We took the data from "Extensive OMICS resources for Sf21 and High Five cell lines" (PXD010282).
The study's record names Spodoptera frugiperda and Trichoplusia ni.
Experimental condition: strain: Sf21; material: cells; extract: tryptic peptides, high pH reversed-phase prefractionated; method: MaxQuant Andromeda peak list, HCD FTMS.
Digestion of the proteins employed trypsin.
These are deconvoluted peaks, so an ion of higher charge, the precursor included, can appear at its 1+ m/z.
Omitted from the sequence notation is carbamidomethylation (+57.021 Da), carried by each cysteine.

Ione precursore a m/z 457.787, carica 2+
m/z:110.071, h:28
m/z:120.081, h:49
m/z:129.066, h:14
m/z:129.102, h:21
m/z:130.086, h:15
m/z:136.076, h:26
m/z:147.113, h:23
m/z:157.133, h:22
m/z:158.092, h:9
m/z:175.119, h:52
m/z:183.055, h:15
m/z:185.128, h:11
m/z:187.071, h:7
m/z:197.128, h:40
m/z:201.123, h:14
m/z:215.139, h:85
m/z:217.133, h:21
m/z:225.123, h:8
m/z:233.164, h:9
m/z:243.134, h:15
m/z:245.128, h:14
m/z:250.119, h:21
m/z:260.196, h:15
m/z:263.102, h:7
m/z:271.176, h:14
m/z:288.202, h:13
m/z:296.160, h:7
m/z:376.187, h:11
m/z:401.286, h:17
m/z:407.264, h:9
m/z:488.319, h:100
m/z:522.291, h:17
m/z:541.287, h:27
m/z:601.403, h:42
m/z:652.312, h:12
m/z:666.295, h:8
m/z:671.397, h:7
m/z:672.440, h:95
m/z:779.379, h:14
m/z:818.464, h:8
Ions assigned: {"175.119": "y1", "288.202": "y2", "401.286": "y3", "488.319": "y4", "601.403": "y5", "672.440": "y6", "243.134": "b2", "158.092": "y1-NH3", "271.176": "y2-NH3", "225.123": "b2-H2O", "296.160": "b3-H2O", "215.139": "a2", "157.133": "int IA-CO", "185.128": "int IA", "201.123": "int LS"}
Top candidate: EIALSLLR
Confidence: confident, 99%
PTMs: none | Formula: C41H75N11O12 | Theoretical neutral mass: 913.5597 Da | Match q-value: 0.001 | Neutral mass: 913.559 Da | Residues the ladder does not order: E1-I2